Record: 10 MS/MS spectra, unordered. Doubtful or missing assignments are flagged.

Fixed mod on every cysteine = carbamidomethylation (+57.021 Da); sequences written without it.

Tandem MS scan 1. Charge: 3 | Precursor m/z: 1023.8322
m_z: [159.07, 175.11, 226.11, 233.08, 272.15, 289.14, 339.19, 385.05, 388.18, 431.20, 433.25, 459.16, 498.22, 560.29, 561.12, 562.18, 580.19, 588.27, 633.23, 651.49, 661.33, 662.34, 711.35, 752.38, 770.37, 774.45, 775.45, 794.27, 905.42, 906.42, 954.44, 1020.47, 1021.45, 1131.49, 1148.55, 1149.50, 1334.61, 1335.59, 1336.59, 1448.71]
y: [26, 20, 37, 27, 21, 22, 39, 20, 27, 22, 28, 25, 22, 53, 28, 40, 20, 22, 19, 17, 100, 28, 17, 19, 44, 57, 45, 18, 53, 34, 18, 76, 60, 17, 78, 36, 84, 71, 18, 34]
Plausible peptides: {"TMLSFITCDAAVSPQLWQDMLTTAVNR": "99%"}
Precursor mass error: -0.7 ppm; Intensity explained: 69%; Precursor neutral mass: 3068.475 Da; Termini: one end was not made by the enzyme; Residues the ladder does not order: T1-M2, L3-S4, I6-T7, D9-L16
Identified fragments:
ion	m/z
y1 +R	175.11
y2 +N	289.14
y3 +V	388.18
y4 +A	459.16
y5 +T	560.29
y6 +T	661.33
y7 +L	774.45
y8 +M	905.42
y9 +D	1020.47
y10 +Q	1148.55
y11 +W	1334.61
b2 +TM	233.08
b4 +LS	433.25
b5 +F	580.19
b7 +IT	794.27
b8 +C	954.44
y2-NH3	272.15
y10-NH3	1131.49
imm. W	159.07
y6 M+1	662.34
y8 M+1	906.42
y9 M+1	1021.45
y10 M+1	1149.50
y11 M+1	1335.59

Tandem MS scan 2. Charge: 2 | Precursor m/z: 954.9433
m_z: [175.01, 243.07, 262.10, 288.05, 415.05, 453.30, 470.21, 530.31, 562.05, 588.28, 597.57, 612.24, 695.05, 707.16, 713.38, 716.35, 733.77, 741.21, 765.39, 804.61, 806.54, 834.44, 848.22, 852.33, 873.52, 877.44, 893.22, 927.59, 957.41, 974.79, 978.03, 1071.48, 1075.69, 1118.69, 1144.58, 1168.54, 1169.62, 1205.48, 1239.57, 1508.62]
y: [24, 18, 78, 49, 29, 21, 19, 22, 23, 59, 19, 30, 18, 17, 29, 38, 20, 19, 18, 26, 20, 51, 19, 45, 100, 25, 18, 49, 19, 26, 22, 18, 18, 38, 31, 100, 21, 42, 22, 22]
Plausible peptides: {"TGEISSEGNSITEGIGN(deam)SR": "90%"}
Precursor mass error: +0.6 ppm; Intensity explained: 22%; Precursor neutral mass: 1907.872 Da; Residues the ladder does not order: T1-E3, S5-E7, G8-I11, T12-N17
Identified fragments:
ion	m/z
y1 +R	175.01
y2 +S	262.10
y8	834.44
y12	1205.48
y15 +SSE	1508.62
b3 +TGE	288.05
b5-H2O	470.21

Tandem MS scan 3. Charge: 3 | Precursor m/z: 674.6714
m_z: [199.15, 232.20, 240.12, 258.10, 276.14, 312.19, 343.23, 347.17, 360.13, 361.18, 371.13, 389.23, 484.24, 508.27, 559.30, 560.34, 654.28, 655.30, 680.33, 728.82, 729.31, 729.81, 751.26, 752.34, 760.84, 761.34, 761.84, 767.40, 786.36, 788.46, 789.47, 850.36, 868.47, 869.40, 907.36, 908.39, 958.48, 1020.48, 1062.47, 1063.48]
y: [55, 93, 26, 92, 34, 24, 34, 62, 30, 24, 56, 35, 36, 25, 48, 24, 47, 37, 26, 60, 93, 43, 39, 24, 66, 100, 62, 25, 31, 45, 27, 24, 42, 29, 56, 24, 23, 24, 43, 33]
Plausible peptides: {"SSTIIPDM(ox)VGHTIAVHN(deam)GR": "98%"}
Precursor mass error: -3.8 ppm; Intensity explained: 43%; Precursor neutral mass: 2020.992 Da; Residues the ladder does not order: S1-T3, P6-V9, G10-H11, A14-V15, G18-R19
Identified fragments:
ion	m/z
y2 +GR	232.20
y3 +N(deam)	347.17
y4 +H	484.24
y6 +AV	654.28
y7 +I	767.40
y8 +T	868.47
y10 +GH	1062.47
y14^2	761.34
b3 +SST	276.14
b4 +I	389.23
b16^3	559.30
y8-H2O	850.36
b3-H2O	258.10
y8 M+1	869.40
y10 M+1	1063.48

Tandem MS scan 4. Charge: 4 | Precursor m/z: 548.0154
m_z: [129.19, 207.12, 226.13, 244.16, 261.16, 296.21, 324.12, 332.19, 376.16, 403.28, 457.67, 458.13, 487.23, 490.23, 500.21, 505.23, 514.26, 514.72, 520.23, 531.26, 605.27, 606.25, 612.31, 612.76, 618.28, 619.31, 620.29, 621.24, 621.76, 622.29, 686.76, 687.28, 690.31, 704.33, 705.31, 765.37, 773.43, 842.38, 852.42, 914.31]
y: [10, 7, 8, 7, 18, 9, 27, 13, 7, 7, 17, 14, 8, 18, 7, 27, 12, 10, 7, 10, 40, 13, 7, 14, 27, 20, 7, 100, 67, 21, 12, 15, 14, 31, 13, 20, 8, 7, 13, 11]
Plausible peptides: {"KDTETSN(deam)HLVDMIVDSAGQK": "90%"}
Precursor mass error: +0.3 ppm; Intensity explained: 45%; Precursor neutral mass: 2188.032 Da; Residues the ladder does not order: K1-D2, T3-H8, G18-K20
Identified fragments:
ion	m/z
y3 +GQK	332.19
y4 +A	403.28
y5 +S	490.23
y6 +D	605.27
y7 +V	704.33
b2 +KD	244.16
b8	914.31
b8^2	457.67
b9^2 +L	514.26
b10^3 +V	376.16
b11^2 +D	621.24
b12^2 +M	686.76
b2-H2O	226.13
b11-H2O^2	612.31
y6 M+1	606.25
y7 M+1	705.31

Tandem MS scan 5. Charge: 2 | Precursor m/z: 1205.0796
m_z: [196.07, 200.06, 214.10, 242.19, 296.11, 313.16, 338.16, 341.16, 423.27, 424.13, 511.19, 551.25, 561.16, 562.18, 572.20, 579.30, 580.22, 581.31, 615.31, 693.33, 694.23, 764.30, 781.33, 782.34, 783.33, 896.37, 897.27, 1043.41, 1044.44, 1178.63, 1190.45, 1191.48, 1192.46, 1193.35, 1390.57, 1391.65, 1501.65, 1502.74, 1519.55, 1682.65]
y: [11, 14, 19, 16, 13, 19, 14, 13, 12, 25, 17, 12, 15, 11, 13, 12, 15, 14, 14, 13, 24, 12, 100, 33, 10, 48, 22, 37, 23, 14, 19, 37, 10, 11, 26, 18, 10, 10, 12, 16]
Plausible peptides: {"QIAQSSLYQSLFFN(deam)SNNQYR": "85%", "QIAQSSLYQSLFFNSN(deam)NQYR": "10%"}
Precursor mass error: +2.1 ppm; Intensity explained: 70%; Precursor neutral mass: 2408.145 Da; Residues the ladder does not order: Q1-I2, Q4-S6, L7-Q9, S10-L11, N17-Q18, Y19-R20
Identified fragments (top candidate):
ion	m/z
y2 +YR	338.16
y4 +NQ	580.22
y5 +N	694.23
y6 +S	781.33
y7 +N(deam)	896.37
y8 +F	1043.41
y9 +F	1190.45
y11 +SL	1390.57
b2 +QI	242.19
b3 +A	313.16
b6 +QSS	615.31
y6-NH3	764.30
y12-NH3	1501.65
b3-NH3	296.11
b4-H2O	423.27
b4-NH3	424.13
b5-NH3	511.19
a2	214.10
y6 M+1	782.34
y7 M+1	897.27
y8 M+1	1044.44
y11 M+1	1391.65
y12-NH3 M+1	1502.74

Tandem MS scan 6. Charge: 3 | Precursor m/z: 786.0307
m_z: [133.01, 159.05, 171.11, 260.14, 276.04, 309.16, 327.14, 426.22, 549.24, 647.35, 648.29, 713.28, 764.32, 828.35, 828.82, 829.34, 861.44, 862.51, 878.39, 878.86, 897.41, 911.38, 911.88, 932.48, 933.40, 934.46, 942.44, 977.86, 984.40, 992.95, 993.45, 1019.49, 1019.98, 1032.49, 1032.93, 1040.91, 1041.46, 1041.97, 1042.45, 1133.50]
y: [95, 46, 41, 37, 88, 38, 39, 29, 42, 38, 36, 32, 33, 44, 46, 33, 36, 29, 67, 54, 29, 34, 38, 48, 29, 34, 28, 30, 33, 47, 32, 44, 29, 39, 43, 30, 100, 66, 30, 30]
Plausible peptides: {"DCPTQVSVEAVAEATINCLLK + a calcium ion in place of two protons (+37.947 Da) (site open)": "40%"}
Precursor neutral mass: 2355.070 Da
Identified fragments:
ion	m/z
y2 +LK	260.14
y5 +NCL	647.35
y7 +TI	861.44
y8 +A	932.48
y15^2	828.82
y16^2 +V	878.39
y17^2 +Q	942.44
y19^2 +PT	1041.46
b2 +DC	276.04
b13^2	713.28
y8 M+1	933.40

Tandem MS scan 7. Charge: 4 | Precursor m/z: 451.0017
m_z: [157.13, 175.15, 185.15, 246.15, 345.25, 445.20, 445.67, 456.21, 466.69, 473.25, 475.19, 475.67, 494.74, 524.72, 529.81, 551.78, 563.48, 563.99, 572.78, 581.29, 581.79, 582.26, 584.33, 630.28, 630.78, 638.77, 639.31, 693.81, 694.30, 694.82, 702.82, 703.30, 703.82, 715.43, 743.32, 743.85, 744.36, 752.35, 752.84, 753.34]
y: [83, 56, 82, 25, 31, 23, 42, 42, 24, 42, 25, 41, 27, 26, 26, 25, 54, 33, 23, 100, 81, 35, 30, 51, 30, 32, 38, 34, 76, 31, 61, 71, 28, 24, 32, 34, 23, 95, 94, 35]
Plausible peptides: no peptide assigned
Precursor neutral mass: 1799.978 Da

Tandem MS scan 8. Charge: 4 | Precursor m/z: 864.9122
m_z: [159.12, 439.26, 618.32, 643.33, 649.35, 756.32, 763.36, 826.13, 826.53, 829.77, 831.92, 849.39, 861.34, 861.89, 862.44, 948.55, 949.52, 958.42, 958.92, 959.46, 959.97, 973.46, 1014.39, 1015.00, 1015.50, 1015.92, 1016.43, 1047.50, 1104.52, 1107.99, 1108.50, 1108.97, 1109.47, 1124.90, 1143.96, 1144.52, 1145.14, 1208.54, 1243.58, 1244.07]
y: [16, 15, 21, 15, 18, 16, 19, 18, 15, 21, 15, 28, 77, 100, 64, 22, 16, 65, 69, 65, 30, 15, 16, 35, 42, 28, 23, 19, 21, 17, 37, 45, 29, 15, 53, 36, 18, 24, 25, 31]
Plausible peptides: {"VGPM(ox)NN(deam)GDGLAQAWLGHPIFEDRDGEELFVR": "55%", "VGPM(ox)N(deam)NGDGLAQAWLGHPIFEDRDGEELFVR": "10%", "VGPM(ox)NNGDGLAQ(deam)AWLGHPIFEDRDGEELFVR": "10%"}
Precursor neutral mass: 3455.620 Da
Identified fragments (top candidate):
ion	m/z
y7	849.39
y10^2 +DRD	618.32
y12^2 +FE	756.32
y14^2 +PI	861.89
y16^2 +GH	958.92
y17^2 +L	1015.50
y18^2 +W	1108.50
y19^2 +A	1143.96
y21^2 +AQ	1243.58
b19^2	973.46
b20^2 +F	1047.50
b23^3 +EDR	831.92
imm. W	159.12

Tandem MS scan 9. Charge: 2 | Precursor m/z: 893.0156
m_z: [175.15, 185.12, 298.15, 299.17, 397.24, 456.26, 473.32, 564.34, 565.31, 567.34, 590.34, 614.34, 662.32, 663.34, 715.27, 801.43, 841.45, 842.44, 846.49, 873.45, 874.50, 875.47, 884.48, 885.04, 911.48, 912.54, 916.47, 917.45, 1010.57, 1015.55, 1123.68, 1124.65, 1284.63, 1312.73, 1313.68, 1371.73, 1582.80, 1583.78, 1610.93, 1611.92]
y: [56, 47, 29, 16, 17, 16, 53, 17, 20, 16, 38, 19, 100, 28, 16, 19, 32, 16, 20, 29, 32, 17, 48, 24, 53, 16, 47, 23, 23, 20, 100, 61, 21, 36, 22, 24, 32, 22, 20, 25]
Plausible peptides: {"IALVQDLVPVLEQVAR and a sodium ion in place of a proton (+21.982 Da), position not fixed by the fragments": "90%"}
Precursor neutral mass: 1784.017 Da
Identified fragments:
ion	m/z
y1 +R	175.15
y4 +QVA	473.32
y6 +LE	715.27
y8 +PV	911.48
y9 +V	1010.57
y10 +L	1123.68
y14^2	801.43
b2 +IA	185.12
b3 +L	298.15
b4 +V	397.24
b6 +QD(na)	662.32
b8 +LV	874.50
b12	1312.73
b15 +QVA	1610.93
y12-NH3	1371.73
a8	846.49
y4-NH3 or y8^2	456.26
p-H2O^2	884.48
b6 M+1	663.34
b8 M+1	875.47
y8 M+1	912.54
y10 M+1	1124.65
b12 M+1	1313.68
b15 M+1	1611.92

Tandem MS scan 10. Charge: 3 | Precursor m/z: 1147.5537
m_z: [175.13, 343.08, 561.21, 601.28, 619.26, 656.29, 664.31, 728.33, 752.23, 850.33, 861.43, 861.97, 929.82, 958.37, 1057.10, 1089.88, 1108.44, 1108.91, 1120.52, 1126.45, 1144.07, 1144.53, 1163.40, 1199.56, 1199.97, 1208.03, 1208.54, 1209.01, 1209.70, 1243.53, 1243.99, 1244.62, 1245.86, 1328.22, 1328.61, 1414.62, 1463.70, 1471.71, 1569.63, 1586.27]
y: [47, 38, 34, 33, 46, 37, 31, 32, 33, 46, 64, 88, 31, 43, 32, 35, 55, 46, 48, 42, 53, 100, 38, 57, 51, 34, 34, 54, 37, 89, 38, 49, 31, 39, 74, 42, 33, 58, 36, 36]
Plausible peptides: {"VGPMNNGDGLAQAWLGHPIFEDRDGEELFVR isolated at M+1": "35%", "VGPMNN(deam)GDGLAQAWLGHPIFEDRDGEELFVR": "30%", "VGPMNNGDGLAQ(deam)AWLGHPIFEDRDGEELFVR": "20%"}
Precursor neutral mass: 3439.639 Da (M+1 peak)
Identified fragments (top candidate):
ion	m/z
y1 +R	175.13
y9	1120.52
y15^2	929.82
y16^2 +G	958.37
y18^2 +WL	1108.44
y20^2 +QA	1208.03
y21^2 +A	1243.53
y23^2 +GL	1328.61
y25^2 +GD	1414.62
y26^2 +N	1471.71

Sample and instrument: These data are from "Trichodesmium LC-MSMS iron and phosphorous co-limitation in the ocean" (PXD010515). The analysed material came from Trichodesmium erythraeum IMS101. Sample details: strain: IMS101. Proteins were cut into peptides with trypsin. Instrument = Orbitrap Fusion. Expect fragment mass errors of up to 0.5 m/z.